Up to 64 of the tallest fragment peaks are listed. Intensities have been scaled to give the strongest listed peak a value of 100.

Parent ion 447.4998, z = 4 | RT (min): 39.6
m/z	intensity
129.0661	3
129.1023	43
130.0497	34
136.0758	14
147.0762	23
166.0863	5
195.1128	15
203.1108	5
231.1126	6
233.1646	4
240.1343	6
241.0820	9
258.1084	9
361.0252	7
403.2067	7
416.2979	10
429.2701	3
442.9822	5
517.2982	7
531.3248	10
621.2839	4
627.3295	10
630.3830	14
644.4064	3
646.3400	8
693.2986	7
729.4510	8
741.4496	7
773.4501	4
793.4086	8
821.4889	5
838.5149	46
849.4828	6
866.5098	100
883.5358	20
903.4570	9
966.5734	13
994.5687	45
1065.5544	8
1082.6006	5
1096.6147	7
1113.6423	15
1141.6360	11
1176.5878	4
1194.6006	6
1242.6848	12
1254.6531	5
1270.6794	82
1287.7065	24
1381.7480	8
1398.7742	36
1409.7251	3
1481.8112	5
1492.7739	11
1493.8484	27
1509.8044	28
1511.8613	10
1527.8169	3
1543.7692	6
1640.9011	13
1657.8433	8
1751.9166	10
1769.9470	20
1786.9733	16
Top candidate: RGIFRVHQFEKIEQ
Match confidence: 99%
Modified residues: none; Chemical formula: C81H127N25O21; Precursor mass error: +3.5 ppm; Bonds covered: 9 of 13; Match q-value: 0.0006; Protein's organism: Homo sapiens; Residues whose order the peaks leave open: R1-R5
Peak identities: y1-H2O (129.0661); y1-NH3 (130.0497); y1 (147.0762); y2-H2O (258.1084); y4 (517.2982); b10-NH3(2+) (627.3295); b5 (630.3830); y5 (646.3400); b6 (729.4510); y6 (793.4086); a7 (838.5149); b7-NH3 (849.4828); b7 (866.5098); y7-H2O (903.4570); a8 (966.5734); b8 (994.5687); a9 (1113.6423); b9 (1141.6360); a10 (1242.6848); b10 (1270.6794); b11-NH3 (1381.7480); b11 (1398.7742); b12-H2O (1493.8484); b12 (1511.8613); b13 (1640.9011); prec (1786.9733)

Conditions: Species listed for the study: Homo sapiens and Human immunodeficiency virus 1. Experimental condition: strain: CD4.221-C*12:02; material: B lymphoblastoid cells; treatment: HIV-1 NL4-3 PolV472A infection; genotype: virus Pol V472A mutant; time: 3 days post infection; extract: HLA class I peptides (W6/32 immunoprecipitation); fraction: even fraction pool. Which protease was used? None; the peptides were measured undigested. The measurements were made on Q Exactive HF.